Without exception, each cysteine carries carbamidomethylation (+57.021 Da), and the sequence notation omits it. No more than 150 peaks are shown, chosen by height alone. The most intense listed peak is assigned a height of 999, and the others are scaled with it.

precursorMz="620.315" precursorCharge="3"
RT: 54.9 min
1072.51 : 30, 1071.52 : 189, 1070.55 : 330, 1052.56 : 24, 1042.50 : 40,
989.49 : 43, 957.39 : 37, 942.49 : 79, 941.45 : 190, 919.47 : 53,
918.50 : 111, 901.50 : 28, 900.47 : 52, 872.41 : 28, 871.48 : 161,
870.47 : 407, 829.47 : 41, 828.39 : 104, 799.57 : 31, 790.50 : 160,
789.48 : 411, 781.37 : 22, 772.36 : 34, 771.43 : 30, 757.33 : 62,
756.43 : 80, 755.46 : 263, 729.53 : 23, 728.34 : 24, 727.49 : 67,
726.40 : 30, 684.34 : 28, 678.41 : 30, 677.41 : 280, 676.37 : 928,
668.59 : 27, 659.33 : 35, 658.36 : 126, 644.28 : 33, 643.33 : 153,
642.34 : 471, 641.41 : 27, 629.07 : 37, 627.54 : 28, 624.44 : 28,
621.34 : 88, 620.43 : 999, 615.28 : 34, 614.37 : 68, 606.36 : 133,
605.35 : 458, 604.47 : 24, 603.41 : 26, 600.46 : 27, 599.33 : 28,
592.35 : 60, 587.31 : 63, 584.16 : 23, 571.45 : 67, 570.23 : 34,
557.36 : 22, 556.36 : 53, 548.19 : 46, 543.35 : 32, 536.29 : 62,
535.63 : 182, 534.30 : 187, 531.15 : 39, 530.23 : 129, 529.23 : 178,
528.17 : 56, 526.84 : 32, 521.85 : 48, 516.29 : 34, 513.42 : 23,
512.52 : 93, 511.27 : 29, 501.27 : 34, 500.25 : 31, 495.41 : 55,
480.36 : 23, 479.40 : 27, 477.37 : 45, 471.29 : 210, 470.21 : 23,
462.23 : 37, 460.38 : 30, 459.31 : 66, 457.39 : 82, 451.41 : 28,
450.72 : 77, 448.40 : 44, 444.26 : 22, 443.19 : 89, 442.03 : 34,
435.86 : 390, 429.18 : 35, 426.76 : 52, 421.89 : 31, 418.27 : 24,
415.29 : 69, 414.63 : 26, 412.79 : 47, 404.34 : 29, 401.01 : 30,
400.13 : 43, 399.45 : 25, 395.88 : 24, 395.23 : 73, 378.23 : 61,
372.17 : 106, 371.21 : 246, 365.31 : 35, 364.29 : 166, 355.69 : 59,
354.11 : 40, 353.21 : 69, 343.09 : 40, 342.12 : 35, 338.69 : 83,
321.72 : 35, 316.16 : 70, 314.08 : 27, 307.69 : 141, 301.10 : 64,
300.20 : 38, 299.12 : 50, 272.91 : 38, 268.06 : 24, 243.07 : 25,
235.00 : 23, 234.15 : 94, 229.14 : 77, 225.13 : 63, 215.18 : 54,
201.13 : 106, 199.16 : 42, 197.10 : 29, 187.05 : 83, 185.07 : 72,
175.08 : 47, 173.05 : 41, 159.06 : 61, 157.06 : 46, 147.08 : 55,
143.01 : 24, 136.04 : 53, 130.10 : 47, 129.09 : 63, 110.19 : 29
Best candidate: AGRDELLDAEIAAYHSK
Reliability: 0.99
Mods: none | Calculated mass: 1857.9221 Da | Bond coverage: 13 of 16 | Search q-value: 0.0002 | Protein: Phosphogluconate dehydratase (edd, A0A7Y7UPC5) | Position in protein: 203-219 | Measured neutral mass: 1857.923 Da
Fragment ions: 110.19 imm(H); 136.04 imm(Y); 147.08 y1; 234.15 y2; 338.69 y6 2+; 371.21 y3; 400.13 b4; 435.86 b8 2+; 450.72 y8-H2O 2+; 471.29 b9 2+; 529.23 b5; 534.30 y4; 535.63 b10 2+; 605.35 y5; 606.36 y5 iso1; 642.34 b6; 643.33 b6 iso1; 658.36 y6-H2O; 676.37 y6; 677.41 y6 iso1; 755.46 b7; 756.43 b7 iso1; 789.48 y7; 790.50 y7 iso1; 870.47 b8; 871.48 b8 iso1; 918.50 y8; 919.47 y8 iso1; 941.45 b9; 942.49 b9 iso1; 989.49 y9; 1070.55 b10; 1071.52 b10 iso1

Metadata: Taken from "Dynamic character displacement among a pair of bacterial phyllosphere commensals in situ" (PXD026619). Organisms in this study: Rhizobium sp. Leaf68 and Sphingomonas sp. Leaf257. Proteins were digested with trypsin. Acquisition: HCD on Orbitrap Fusion. Fragments were measured at unit resolution, so match them within 0.5 m/z.